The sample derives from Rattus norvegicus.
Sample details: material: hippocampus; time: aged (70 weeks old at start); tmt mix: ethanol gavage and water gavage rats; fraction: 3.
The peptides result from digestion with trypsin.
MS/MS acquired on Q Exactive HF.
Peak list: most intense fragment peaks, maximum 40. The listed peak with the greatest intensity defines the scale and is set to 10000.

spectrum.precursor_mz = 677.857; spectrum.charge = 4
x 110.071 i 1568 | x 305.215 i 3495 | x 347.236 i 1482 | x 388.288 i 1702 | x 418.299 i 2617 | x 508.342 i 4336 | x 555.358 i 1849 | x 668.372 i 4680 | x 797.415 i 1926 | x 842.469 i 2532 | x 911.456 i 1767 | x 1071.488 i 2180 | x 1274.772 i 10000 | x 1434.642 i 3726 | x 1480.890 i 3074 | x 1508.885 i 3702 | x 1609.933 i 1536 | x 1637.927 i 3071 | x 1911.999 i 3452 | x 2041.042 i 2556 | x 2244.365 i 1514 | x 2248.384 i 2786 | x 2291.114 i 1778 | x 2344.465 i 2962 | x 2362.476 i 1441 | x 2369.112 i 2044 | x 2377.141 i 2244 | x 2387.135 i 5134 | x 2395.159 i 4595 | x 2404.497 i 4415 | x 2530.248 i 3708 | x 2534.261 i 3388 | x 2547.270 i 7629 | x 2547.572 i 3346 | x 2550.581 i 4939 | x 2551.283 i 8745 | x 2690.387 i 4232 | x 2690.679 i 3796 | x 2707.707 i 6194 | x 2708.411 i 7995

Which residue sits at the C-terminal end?
That is lysine (K).

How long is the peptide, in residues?
15 residues.

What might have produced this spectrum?
(tmtpro)-IHTGEK(tmtpro)PHEC(cam)NEC(cam)GK(tmtpro)
Confidence: almost certain, 99%
Next best: none

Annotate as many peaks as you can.
508.342  y2
668.372  y3
797.415  y4
911.456  y5
1071.488  y6
1434.642  y9
2291.114  y14
418.299  b1
555.358  b2
842.469  b5
1274.772  b6
1508.885  b8
1637.927  b9
1911.999  b11
2041.042  b12
1480.890  a8
1609.933  a9
2708.411  p
110.071  Imm-H
305.215  cleaved tag

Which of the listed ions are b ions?
b1, b2, b5, b6, b8, b9, b11 and b12.

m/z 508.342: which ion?
It is y2 at m/z 508.342: the last 2 residues (GK), charge 1+.

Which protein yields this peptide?
Zinc finger protein with KRAB and SCAN domains 1 (Zkscan1, Q4KLI1), residues 425 to 439.

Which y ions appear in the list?
y2, y3, y4, y5, y6, y9 and y14.